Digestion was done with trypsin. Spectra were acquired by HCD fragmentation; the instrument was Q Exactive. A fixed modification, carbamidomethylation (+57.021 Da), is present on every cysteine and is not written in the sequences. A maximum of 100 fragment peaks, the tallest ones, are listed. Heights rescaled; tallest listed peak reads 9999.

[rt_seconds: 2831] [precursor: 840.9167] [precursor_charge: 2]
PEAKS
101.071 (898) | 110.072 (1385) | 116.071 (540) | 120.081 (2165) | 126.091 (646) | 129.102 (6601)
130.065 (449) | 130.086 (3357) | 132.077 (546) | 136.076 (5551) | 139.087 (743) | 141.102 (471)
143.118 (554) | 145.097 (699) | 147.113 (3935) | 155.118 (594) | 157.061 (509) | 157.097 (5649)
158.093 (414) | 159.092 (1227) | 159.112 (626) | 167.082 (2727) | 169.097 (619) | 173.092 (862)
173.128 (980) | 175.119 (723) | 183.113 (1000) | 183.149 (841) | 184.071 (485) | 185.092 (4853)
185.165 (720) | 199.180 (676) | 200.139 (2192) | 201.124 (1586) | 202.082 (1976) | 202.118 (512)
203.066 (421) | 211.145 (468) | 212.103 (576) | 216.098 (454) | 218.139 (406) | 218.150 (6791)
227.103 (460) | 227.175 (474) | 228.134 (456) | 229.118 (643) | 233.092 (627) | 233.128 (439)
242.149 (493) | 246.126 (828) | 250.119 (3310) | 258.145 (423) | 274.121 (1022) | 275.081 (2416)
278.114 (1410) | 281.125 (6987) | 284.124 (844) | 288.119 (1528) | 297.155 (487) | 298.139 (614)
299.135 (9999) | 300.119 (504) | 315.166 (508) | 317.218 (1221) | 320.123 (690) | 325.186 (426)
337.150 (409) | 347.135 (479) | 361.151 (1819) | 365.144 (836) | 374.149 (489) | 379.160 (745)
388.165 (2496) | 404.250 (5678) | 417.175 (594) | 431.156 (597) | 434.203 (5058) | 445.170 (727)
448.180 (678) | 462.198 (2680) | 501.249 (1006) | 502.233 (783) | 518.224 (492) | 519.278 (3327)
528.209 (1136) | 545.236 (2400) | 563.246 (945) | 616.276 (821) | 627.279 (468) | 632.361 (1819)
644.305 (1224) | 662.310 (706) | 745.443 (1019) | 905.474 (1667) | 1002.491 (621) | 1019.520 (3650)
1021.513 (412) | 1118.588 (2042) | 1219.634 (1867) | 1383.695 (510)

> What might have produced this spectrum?
PSNYTVNCLLDSVAK
Confidence in the match: 99%

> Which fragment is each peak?
129.102 y1-18, 130.086 y1-17, 136.076 imm(Y), 147.113 y1, 157.097 a2, 167.082 b2-18, 184.071 int(SN-18), 185.092 b2, 199.180 int(LL-28), 200.139 y2-18, 201.124 y2-17, 202.082 int(SN), 203.066 int(DS), 218.150 y2, 227.175 int(LL), 229.118 int(LD), 246.126 int(CL-28), 250.119 int(NY-28), 258.145 int(SVA), 274.121 int(CL), 275.081 int(NC), 278.114 int(NY), 281.125 b3-18, 297.155 int(TVN-18), 299.135 b3, 315.166 int(TVN), 317.218 y3, 347.135 int(SNY-18), 361.151 int(NYT-18), 365.144 int(SNY), 374.149 int(VNC), 379.160 int(NYT), 388.165 int(NCL), 404.250 y4, 434.203 a4, 445.170 b4-17, 462.198 b4, 501.249 int(NCLL), 502.233 int(CLLD), 519.278 y5, 545.236 b5-18, 563.246 b5, 632.361 y6, 644.305 b6-18, 662.310 b6, 745.443 y7, 905.474 y8, 1002.491 y9-17, 1019.520 y9, 1118.588 y10, 1219.634 y11